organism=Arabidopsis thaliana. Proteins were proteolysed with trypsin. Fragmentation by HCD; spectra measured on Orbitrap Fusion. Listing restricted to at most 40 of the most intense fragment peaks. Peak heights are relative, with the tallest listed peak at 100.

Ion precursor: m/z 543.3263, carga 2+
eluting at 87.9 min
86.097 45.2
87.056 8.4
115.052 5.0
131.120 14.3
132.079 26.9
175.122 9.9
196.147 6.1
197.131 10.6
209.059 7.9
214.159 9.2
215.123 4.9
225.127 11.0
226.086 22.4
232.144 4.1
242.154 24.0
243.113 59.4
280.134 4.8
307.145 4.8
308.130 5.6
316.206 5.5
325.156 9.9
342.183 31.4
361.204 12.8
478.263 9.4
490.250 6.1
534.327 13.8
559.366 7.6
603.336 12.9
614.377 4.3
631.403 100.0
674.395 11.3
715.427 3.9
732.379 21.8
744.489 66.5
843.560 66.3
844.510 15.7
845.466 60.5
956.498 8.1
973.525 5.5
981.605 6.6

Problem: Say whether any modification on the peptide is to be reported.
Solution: Negative.

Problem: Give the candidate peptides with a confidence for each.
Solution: NQVLPVFLR, almost certain, 99%

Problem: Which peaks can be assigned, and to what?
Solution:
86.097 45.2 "imm L/I"
87.056 8.4 "a1"
115.052 5.0 "unknown"
131.120 14.3 "unknown"
132.079 26.9 "unknown"
175.122 9.9 "y1"
196.147 6.1 "unknown"
197.131 10.6 "PV internal"
209.059 7.9 "unknown"
214.159 9.2 "unknown"
215.123 4.9 "unknown"
225.127 11.0 "unknown"
226.086 22.4 "b2-NH3"
232.144 4.1 "unknown"
242.154 24.0 "unknown"
243.113 59.4 "b2"
280.134 4.8 "unknown"
307.145 4.8 "unknown"
308.130 5.6 "unknown"
316.206 5.5 "y5++"
325.156 9.9 "b3-NH3"
342.183 31.4 "b3"
361.204 12.8 "unknown"
478.263 9.4 "unknown"
490.250 6.1 "unknown"
534.327 13.8 "prec-H2O++"
559.366 7.6 "unknown"
603.336 12.9 "unknown"
614.377 4.3 "y5-NH3"
631.403 100.0 "y5"
674.395 11.3 "unknown"
715.427 3.9 "unknown"
732.379 21.8 "unknown"
744.489 66.5 "y6"
843.560 66.3 "y7"
844.510 15.7 "unknown"
845.466 60.5 "unknown"
956.498 8.1 "unknown"
973.525 5.5 "unknown"
981.605 6.6 "unknown"

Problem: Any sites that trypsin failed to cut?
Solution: No, none.

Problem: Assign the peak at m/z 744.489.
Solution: The peak at m/z 744.489 is the ion y6, which here means the last 6 residues (LPVFLR), charge 1+.